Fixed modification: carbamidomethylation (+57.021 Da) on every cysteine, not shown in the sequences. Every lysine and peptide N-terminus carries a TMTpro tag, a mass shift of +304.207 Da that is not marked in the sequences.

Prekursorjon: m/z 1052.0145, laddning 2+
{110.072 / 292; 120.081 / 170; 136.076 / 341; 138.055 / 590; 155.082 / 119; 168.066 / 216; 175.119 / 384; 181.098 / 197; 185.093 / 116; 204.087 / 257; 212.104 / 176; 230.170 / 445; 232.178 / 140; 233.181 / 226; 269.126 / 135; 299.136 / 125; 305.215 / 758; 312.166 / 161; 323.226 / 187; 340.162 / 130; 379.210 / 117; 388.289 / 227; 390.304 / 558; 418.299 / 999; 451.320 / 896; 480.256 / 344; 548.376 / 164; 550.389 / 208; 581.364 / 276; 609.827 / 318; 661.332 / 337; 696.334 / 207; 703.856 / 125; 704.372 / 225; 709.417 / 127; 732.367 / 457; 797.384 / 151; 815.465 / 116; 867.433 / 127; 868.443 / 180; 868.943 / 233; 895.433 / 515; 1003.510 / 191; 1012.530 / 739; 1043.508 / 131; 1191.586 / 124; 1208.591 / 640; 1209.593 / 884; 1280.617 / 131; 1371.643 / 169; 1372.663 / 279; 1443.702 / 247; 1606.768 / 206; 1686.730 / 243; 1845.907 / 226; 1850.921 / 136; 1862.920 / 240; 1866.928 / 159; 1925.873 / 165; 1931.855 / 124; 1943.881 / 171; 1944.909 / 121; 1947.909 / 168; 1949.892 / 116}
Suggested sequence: IY(ph)AYPSNITSETGFR
Assignment confidence: secure, 99%
Modifications: phosphorylation on Y2
Elemental formula: C86[13C]7H141N20[15N]2O31P
Theoretical neutral mass: 2102.0046 Da
Bond coverage: 9 of 14
From protein: Transmembrane protein 192 (TMEM192, Q8IY95)
Protein positions: 212-226
Observed mass: 2102.014 Da
Order not fixed by the main ion series: P5-I8, S10-E11, G13-F14
Identified fragments: 120.08 imm F, 136.08 imm Y, 175.12 y1, 299.14 PSN internal, 305.22 whole tag, 379.21 y3, 390.30 a1, 418.30 b1, 480.26 y4, 661.33 b2, 696.33 y6, 704.37 a3, 732.37 b3, 797.38 y7, 867.43 a4, 895.43 b4, 1043.51 prec-NH3++, 1208.59 y11, 1209.59 y11 isotope, 1371.64 y12

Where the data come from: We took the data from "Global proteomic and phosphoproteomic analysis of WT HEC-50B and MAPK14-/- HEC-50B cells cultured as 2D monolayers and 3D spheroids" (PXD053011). The sample was obtained from Homo sapiens. Sample conditions: strain: HEC-50B; material: cells; time: 12 days culture; extract: phosphopeptides (Fe-NTA enrichment); mixed conditions: wild type and MAPK14 knockout, 2D monolayer and 3D spheroid; fraction: 3. Enzyme used for proteolysis: trypsin. Fragment spectra were generated by HCD and measured on Orbitrap Exploris 480.